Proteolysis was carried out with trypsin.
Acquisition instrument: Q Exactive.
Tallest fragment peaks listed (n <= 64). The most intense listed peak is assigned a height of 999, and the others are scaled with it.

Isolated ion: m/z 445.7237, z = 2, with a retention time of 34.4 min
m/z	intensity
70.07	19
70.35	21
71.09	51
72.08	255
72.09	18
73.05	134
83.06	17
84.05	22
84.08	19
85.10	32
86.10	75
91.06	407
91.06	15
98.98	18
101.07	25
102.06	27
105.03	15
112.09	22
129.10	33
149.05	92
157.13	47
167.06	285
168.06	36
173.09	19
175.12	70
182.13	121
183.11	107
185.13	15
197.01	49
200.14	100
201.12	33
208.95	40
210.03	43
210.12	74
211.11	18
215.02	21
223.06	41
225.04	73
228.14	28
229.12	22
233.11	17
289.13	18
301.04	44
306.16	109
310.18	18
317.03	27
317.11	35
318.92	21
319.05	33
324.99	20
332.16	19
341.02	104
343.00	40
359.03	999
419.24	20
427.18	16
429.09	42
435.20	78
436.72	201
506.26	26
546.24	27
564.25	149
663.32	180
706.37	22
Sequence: QVVEEMR, confident, 99%
Elemental formula: C36H63N11O13S
Calculated monoisotopic mass: 889.4328 Da
Precursor mass error: +0.1 ppm
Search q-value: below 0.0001
Measured neutral mass: 889.433 Da
Ions assigned: 72.08 immonium V, 84.05 immonium E-H2O, 101.07 a1, 102.06 immonium E, 112.09 immonium R-NH3, 175.12 y1, 200.14 a2, 210.12 b2-H2O, 211.11 b2-NH3, 228.14 b2, 289.13 y2-NH3, 306.16 y2, 310.18 b3-NH3, 332.16 y5^2+, 435.20 y3, 436.72 precursor-H2O^2+, 546.24 y4-H2O, 564.25 y4, 663.32 y5